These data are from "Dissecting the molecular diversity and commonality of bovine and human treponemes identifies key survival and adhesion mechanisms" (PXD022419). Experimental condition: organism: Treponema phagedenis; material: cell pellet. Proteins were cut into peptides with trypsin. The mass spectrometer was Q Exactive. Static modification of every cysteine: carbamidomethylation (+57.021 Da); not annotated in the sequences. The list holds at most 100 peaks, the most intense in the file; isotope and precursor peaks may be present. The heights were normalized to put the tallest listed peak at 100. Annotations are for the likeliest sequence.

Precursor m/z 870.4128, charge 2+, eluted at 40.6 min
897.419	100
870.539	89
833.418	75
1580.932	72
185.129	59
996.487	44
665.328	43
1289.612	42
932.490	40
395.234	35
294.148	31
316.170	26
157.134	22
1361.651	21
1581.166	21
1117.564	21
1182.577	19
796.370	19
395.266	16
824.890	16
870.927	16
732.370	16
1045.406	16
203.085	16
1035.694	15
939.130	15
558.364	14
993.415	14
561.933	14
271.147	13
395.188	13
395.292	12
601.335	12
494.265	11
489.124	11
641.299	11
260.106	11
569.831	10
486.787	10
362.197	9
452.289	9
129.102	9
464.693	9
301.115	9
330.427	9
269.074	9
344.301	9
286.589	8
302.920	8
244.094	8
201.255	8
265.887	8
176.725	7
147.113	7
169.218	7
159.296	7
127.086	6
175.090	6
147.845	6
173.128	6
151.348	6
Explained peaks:
129.102 y1-H2O
147.113 y1
157.134 a2
185.129 b2
244.094 internal AGD
260.106 internal MAG
294.148 y2
301.115 internal DGQ
316.170 b3
494.265 y4
601.335 y6-CH4SO
665.328 y6
732.370 y7-CH4SO
796.370 y7
833.418 y8-CH4SO
897.419 y8
932.490 y9-CH4SO
996.487 y9
1117.564 y11-CH4SO
1289.612 y13-CH4SO
Ranked matches:
#1 IAMAGDGQVTMGNTVM[+15.9949]K - very strong, 99%
Mods: oxidation on M16 | Cleavages seen: 9 of 16 | From protein: ATP-dependent protease subunit HslV (hslV, A0A0B7GQE6) | Stretches of unproven order: I1-A2, A4-Q8, G12-N13, T14-V15